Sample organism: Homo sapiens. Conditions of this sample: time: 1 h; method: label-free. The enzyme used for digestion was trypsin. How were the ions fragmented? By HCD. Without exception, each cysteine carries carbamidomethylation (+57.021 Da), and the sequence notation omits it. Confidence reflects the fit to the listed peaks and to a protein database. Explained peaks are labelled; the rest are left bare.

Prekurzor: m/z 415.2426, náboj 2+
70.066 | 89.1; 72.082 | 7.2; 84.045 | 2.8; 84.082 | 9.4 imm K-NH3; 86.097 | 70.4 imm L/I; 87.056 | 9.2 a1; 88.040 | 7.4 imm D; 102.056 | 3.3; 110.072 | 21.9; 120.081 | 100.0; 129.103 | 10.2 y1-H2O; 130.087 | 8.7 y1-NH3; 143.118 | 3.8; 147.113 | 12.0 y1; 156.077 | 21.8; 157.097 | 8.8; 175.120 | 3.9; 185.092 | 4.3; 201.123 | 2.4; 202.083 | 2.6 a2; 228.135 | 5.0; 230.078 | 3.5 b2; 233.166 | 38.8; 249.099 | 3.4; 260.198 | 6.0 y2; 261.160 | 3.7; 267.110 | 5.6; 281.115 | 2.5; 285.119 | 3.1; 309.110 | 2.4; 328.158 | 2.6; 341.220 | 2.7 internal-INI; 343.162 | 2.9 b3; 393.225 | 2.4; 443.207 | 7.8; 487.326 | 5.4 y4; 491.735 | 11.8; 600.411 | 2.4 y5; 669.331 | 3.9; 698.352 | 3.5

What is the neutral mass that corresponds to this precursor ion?
828.471 Da, i.e. (m/z − 1.00728) × 2.

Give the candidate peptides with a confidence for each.
- NDINILK (prob. 0.95)

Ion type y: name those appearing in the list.
y1, y2, y4 and y5.

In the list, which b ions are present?
b2 and b3.

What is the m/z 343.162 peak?
The m/z 343.162 peak is b3, meaning the first 3 residues (NDI), charge 1+.